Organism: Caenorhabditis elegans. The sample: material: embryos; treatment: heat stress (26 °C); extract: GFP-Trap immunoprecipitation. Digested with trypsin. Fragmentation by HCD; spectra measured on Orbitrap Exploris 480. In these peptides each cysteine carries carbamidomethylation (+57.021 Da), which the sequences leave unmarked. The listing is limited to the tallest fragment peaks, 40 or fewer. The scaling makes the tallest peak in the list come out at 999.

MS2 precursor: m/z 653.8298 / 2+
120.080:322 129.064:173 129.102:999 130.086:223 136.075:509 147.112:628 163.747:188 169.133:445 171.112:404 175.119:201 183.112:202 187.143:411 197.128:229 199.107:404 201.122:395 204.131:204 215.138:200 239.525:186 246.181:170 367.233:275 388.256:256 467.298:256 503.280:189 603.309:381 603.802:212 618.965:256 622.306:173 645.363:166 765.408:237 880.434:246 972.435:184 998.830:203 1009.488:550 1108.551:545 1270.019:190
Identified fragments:
129.10	y1-H2O
130.09	y1-NH3
136.08	immonium Y
147.11	y1
169.13	PV-CO internal
171.11	a2
197.13	PV internal
199.11	b2
246.18	y2
388.26	y4
503.28	y5
603.31	y11²⁺
765.41	y7
880.43	y8
972.44	b9-H2O
1009.49	y9
1108.55	y10
Ranking:
1. TPVEDYVDAAVK, confident
Error: -0.2 ppm
Explained intensity: 61%
From protein: Probable pre-mRNA-splicing factor ATP-dependent RNA helicase mog-1 (mog-1, P34498)
Protein positions: 628-639
Precursor neutral mass: 1305.645 Da
Residues whose order the peaks leave open: Y6-V7